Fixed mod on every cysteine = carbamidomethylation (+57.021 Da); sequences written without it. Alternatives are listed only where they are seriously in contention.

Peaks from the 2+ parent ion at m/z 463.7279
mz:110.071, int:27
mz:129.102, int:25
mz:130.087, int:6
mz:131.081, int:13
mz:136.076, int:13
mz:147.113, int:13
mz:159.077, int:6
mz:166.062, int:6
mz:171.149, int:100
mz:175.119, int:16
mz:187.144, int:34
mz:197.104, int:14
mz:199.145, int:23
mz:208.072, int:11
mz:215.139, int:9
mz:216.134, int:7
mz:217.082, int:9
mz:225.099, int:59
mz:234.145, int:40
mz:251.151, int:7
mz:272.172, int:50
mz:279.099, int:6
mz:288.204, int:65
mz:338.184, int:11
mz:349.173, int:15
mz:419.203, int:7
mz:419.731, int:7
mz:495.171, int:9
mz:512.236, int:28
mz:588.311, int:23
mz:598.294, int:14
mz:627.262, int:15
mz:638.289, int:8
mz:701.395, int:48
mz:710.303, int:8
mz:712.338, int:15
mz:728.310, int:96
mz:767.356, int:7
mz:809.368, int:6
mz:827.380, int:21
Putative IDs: {"VVTDYDSK": "very strong"}
Modified residues: none
Elemental formula: C40H63N9O16
Calculated mass: 925.4393 Da
Mass error: +2.1 ppm
Explained intensity: 49%
Bond coverage: 7 of 7
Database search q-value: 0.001
Protein: Purine nucleoside phosphorylase (pnp6, Q1LWJ1)
Organism: Danio rerio
Order not fixed by the main ion series: none
Annotated peaks:
a2 171.149
y6 728.310
y2 234.145
y4 512.236
y1-H2O 129.102
b2 199.145
y7 827.380
y3 349.173
y5 627.262
Imm-Y 136.076
y1 147.113
internal TD 217.082
internal TDYD 495.171
y6-H2O 710.303
y2-H2O 216.134
y7-H2O 809.368
y1-NH3 130.087
internal DY 279.099

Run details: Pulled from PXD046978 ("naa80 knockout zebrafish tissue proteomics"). The sample originates from Danio rerio. Recorded for this sample: material: gut; genotype: wild type. enzyme=trypsin. Precursors were fragmented using HCD; instrument: Orbitrap Exploris 480.